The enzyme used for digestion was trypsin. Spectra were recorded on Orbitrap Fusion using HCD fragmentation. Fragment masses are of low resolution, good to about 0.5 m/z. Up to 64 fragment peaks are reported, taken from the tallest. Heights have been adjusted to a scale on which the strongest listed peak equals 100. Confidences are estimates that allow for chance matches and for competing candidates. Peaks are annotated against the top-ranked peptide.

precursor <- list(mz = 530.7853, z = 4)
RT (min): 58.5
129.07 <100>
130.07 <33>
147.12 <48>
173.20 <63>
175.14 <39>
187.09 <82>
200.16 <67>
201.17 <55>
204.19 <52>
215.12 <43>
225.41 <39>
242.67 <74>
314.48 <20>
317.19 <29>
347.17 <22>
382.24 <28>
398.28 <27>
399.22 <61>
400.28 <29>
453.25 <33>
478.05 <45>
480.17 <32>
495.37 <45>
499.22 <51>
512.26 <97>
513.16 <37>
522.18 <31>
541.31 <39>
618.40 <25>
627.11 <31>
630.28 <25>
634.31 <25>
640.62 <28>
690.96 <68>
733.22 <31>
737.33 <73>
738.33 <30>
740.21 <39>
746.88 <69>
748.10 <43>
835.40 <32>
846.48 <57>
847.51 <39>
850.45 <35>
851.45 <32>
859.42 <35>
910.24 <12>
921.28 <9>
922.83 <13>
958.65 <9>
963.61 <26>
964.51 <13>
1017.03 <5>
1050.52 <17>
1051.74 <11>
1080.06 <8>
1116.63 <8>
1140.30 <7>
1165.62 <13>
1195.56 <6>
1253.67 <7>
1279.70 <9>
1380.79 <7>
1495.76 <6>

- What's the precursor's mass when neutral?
  Subtract 1.00728 from the m/z and multiply the result by 4: 2119.112 Da.

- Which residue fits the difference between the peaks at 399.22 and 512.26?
  A gap of 113.04 fits leucine or isoleucine (L/I), residue mass 113.08.

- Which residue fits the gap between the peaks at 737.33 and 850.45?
  Subtraction gives 113.12, which matches the residue mass of leucine or isoleucine (L/I) (113.08).

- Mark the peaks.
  {"129.07": "y1-18", "147.12": "y1", "200.16": "b3^2+", "204.19": "y2", "215.12": "a2", "317.19": "y3", "382.24": "b3-17", "399.22": "b3", "480.17": "y4", "512.26": "b4", "513.16": "b4 isotope", "640.62": "y11^2+", "690.96": "y12^2+", "737.33": "y6", "738.33": "y6 isotope", "740.21": "b6", "850.45": "y7", "963.61": "y8", "964.51": "y8 isotope", "1050.52": "y9", "1140.30": "b10-17", "1253.67": "b11-17", "1279.70": "y11", "1380.79": "y12", "1495.76": "b13-17"}

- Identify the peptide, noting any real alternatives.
  1. NQRIPMTDNSLIEKYLGK (confident, 99%)

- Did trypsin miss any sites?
  Yes, 2: after R3 and K14.

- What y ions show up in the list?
  y1, y2, y3, y4, y6, y7, y8, y9, y11 and y12.

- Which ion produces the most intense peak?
  m/z 129.07 is labelled y1-18, which refers to the last residue (K), charge 1+ after loss of water.

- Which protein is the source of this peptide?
  Large ribosomal subunit protein uL30 (rpl7.L, Q3B8I3), residues 162 to 179.